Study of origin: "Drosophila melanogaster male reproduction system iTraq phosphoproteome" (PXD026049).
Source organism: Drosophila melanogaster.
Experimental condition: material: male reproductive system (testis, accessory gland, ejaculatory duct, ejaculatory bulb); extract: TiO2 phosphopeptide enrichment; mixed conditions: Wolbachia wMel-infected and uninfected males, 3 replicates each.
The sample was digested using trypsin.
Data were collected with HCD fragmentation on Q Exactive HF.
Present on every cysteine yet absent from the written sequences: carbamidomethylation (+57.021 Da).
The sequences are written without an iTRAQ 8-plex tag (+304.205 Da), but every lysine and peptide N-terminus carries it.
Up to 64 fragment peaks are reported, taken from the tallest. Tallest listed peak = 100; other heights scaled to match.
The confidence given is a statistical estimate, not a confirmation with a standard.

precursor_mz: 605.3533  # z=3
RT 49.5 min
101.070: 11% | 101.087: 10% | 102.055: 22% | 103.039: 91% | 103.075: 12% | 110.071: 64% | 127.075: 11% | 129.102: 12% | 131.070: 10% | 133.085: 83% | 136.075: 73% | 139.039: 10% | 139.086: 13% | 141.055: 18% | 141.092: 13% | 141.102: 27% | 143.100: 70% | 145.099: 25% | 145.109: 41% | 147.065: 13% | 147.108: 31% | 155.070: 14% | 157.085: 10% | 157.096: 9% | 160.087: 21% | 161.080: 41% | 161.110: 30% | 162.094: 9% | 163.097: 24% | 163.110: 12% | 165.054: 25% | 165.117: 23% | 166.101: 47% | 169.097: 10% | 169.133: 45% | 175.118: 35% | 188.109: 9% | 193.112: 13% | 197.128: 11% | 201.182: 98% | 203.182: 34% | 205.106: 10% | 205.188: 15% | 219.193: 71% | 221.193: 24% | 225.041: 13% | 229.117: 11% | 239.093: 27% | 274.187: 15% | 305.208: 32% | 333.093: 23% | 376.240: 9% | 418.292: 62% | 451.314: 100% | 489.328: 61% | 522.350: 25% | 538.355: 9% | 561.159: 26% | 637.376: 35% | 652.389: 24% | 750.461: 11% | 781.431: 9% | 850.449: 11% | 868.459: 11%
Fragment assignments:
y1: 451.314
y2: 522.350
y3: 637.376
y4: 750.461
b1: 418.292
b2: 489.328
b3: 652.389
b4: 781.431
b5: 868.459
b5-H2O: 850.449
immonium E: 102.055
immonium Y: 136.075
whole tag: 305.208
ID: LAYESPVIDAK
Confidence: 99%
Other possibilities: none
Modifications: only the fixed ones | Calculated monoisotopic mass: 1813.0447 Da | Matched intensity: 26% | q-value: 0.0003 | Organism: Drosophila melanogaster | Measured neutral mass: 1813.038 Da | Residues whose order the peaks leave open: P6-V7